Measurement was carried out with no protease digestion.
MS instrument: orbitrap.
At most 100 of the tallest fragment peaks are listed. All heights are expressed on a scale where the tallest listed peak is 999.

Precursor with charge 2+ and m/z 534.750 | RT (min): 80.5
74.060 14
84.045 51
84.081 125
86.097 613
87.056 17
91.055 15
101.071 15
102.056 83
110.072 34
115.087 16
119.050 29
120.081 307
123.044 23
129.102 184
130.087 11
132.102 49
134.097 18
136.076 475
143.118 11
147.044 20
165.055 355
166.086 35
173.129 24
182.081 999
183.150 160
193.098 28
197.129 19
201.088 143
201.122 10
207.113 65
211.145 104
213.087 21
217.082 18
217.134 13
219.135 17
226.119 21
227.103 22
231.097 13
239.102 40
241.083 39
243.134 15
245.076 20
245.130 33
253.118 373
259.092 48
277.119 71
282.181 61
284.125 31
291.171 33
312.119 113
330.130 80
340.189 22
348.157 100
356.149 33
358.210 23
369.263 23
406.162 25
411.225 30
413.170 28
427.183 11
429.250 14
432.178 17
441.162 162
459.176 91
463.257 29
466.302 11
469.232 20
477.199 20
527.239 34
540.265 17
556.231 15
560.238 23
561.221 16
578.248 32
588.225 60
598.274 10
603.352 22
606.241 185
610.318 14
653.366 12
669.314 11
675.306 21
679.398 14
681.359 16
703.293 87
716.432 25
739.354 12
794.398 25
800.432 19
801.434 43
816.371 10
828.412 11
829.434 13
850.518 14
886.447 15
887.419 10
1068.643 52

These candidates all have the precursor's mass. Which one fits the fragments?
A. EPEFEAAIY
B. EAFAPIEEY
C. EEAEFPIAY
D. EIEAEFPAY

Option C. How many b and y ions match? 5 for A, 4 for B, 12 for C and 5 for D.

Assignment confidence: 99%
Annotation: 84.045 imm E-H2O, 86.097 imm L/I, 102.056 a1, 120.081 imm F, 136.076 imm Y, 182.081 y1, 183.150 internal PI-CO, 201.088 internal EA, 211.145 internal PI, 217.134 internal FP-CO, 231.097 a2, 241.083 b2-H2O, 245.130 internal FP, 253.118 y2, 259.092 b2, 277.119 internal EF, 282.181 internal PIA, 312.119 b3-H2O, 330.130 b3, 348.157 internal AEF, 358.210 internal FPI, 429.250 internal FPIA, 441.162 b4-H2O, 459.176 b4, 463.257 y4, 477.199 internal EAEF, 578.248 a5, 588.225 b5-H2O, 606.241 b5, 610.318 y5, 703.293 b6, 739.354 y6, 816.371 b7, 887.419 b8